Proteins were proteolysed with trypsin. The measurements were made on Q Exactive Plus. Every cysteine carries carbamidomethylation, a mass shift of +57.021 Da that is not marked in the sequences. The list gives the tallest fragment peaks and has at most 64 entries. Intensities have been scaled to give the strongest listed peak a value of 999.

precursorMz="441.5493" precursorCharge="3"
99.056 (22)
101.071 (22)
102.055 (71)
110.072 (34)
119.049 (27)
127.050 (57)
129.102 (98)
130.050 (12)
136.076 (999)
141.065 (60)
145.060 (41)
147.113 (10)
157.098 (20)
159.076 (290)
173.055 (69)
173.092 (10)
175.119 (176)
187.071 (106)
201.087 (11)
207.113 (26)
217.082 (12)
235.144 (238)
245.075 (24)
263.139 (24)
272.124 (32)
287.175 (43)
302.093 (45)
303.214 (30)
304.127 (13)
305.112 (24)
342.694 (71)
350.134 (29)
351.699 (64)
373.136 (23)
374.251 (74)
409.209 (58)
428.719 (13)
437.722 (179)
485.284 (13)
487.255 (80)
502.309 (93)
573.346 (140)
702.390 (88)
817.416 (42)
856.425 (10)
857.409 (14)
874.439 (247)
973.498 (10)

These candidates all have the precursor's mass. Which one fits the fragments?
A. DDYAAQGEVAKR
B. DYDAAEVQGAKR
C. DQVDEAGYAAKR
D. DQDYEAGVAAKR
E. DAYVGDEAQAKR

Choice E, DAYVGDEAQAKR.

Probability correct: 99%
Annotation:
| m/z | ion |
|---|---|
| 136.076 | immonium Y |
| 159.076 | a2 |
| 874.439 | y8 |
| 235.144 | int. YV-CO |
| 437.722 | y8++ |
| 175.119 | y1 |
| 573.346 | y5 |
| 187.071 | b2 |
| 129.102 | int. VG-CO |
| 502.309 | y4 |
| 702.390 | y6 |
| 487.255 | y9++ |
| 374.251 | y3 |
| 342.694 | y6-H2O++ |
| 102.055 | immonium E |
| 173.055 | int. GD |
| 351.699 | y6++ |
| 409.209 | y7++ |
| 287.175 | y5++ |
| 817.416 | y7 |
| 145.060 | int. GD-CO |
| 272.124 | int. VGD |
| 303.214 | y2 |
| 350.134 | b3 |
| 245.075 | int. DE |
| 263.139 | int. YV |
| 373.136 | int. GDEA |
| 101.071 | immonium Q |
| 157.098 | int. VG |
| 857.409 | y8-NH3 |
| 428.719 | y8-H2O++ |
| 485.284 | y4-NH3 |
| 217.082 | int. DE-CO |
| 201.087 | int. EA |
| 856.425 | y8-H2O |
| 173.092 | int. EA-CO |
| 973.498 | y9 |